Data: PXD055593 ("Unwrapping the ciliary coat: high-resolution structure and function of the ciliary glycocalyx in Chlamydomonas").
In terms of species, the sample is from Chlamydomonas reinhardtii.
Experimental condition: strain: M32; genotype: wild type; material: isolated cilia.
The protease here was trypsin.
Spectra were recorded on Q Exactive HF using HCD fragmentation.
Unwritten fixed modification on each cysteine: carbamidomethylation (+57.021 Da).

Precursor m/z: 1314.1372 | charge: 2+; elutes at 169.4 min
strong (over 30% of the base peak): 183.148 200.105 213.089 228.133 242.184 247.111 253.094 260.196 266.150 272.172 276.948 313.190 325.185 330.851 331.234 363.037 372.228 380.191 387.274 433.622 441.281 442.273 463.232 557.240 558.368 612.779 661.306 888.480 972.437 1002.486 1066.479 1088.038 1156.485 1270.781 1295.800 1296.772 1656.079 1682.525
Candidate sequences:
1) VM(+15.99)GADNPLHDWVSDSVWGSVQALK: 0.90
Formula: C116H175N31O37S | Calculated monoisotopic mass: 2626.2486 Da | Precursor mass error: +4.3 ppm | Intensity explained: 33% | Cleavages seen: 6 of 23 | Order taken from the database: V1-M2, G3-D10, W11-V16, W17-S19, V20-Q21, L23-K24
Peak annotations: internal-PLHD at 463.232, y4-NH3+ at 442.273, y2+ at 260.196, y3+ at 331.234, b10+ at 1066.479, b2+ at 247.111, internal-NPL at 325.185, y8+ at 888.480, y5+ at 558.368, internal-QAL at 313.190, y4-H2O+ at 441.281